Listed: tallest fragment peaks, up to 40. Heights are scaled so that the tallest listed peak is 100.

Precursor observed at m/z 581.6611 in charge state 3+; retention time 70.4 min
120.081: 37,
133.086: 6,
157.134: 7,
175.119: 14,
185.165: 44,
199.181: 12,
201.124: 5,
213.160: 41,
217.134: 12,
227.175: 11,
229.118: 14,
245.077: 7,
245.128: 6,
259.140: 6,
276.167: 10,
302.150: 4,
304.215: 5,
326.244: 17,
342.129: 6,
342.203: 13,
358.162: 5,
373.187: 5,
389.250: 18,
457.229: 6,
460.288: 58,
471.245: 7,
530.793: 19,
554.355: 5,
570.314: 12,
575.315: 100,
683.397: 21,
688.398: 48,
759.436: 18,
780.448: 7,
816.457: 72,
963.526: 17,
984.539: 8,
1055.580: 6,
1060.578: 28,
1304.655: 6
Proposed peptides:
- VLLLDEPFGALDALTR, probability 0.99
PTMs: none
Theoretical neutral mass: 1741.9614 Da
Mass error: +0.0 ppm
Explained intensity: 95%
Cleavages seen: 14 of 15
Taxon: Synechocystis sp.
Neutral mass: 1741.961 Da
Order taken from the database: V1-L2
Explained peaks: 120.081: imm. F | 175.119: y1 | 185.165: a2 | 199.181: int LL-CO | 201.124: int LD-CO | 213.160: b2 | 217.134: int PF-CO | 227.175: int LL | 229.118: int LD | 245.077: int DE | 245.128: int PF | 259.140: y2-NH3 | 276.167: y2 | 302.150: int PFG | 326.244: b3 | 342.129: int DEP | 342.203: int LLD | 358.162: int LDE | 373.187: int PFGA | 389.250: y3 | 460.288: y4 | 471.245: int LLDE | 530.793: y10++ | 554.355: b5 | 575.315: y5 | 683.397: b6 | 688.398: y6 | 759.436: y7 | 780.448: b7 | 816.457: y8 | 963.526: y9 | 984.539: b9 | 1055.580: b10 | 1060.578: y10 | 1304.655: y12

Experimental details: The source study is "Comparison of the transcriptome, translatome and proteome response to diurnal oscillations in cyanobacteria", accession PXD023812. The sample was prepared from Synechocystis sp. PCC 6803 substr. GT-I. The sample: strain: PCC 6803 substrain GT-I; material: cells; medium: BG-11; setting: turbidostat photobioreactor, artificial day-night light regime, 7% CO2. Protein cleavage by trypsin. Which instrument and fragmentation? Q Exactive HF and HCD.